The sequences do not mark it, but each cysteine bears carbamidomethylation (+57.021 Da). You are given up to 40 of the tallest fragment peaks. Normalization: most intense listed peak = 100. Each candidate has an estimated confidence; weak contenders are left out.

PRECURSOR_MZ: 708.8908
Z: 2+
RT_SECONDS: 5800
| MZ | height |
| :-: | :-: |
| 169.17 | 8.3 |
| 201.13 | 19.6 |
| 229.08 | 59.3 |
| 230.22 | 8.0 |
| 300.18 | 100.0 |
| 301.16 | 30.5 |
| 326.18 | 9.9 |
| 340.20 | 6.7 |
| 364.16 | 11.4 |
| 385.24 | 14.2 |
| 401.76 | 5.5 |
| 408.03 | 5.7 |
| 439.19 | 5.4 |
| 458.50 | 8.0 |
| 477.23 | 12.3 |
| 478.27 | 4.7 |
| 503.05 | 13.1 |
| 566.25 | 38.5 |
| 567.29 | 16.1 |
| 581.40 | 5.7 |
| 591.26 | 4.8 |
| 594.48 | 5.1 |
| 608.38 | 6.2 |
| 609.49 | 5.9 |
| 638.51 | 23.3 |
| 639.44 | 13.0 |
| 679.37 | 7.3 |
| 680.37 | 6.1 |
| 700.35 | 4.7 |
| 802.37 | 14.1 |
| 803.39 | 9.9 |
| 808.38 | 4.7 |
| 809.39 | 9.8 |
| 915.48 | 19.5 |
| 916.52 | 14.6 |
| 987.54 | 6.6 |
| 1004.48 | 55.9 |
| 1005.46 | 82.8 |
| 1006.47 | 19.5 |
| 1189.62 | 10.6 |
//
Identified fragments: 340.20 (y3 +HIA), 566.25 (y5 +PE), 679.37 (y6 +L), 808.38 (y7 +E), 1004.48 (y9 +PV), 503.05 (y9++), 229.08 (b2 +VE), 300.18 (b3 +A), 591.26 (b6-H2O), 201.13 (a2), 385.24 (a4), 581.40 (a6), 567.29 (y5 iso1)
Peptide: VEALPVELPEHIA - almost certain, 99%
Modified residues: none; Elemental formula: C65H105N15O20; Calculated monoisotopic mass: 1415.7660 Da; Precursor mass error: +0.7 ppm; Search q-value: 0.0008; Neutral mass: 1415.767 Da; Cleavage: one end was not made by the enzyme; Order not shown by the fragments: V1-E2, P5-V6, P9-E10, H11-A13

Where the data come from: Origin (species): Danio rerio. Conditions of this sample: material: extracellular vesicles. Digest: trypsin. Tandem mass spectra were obtained on LTQ Orbitrap by means of HCD fragmentation. MS2 resolution: low (0.5 m/z tolerance).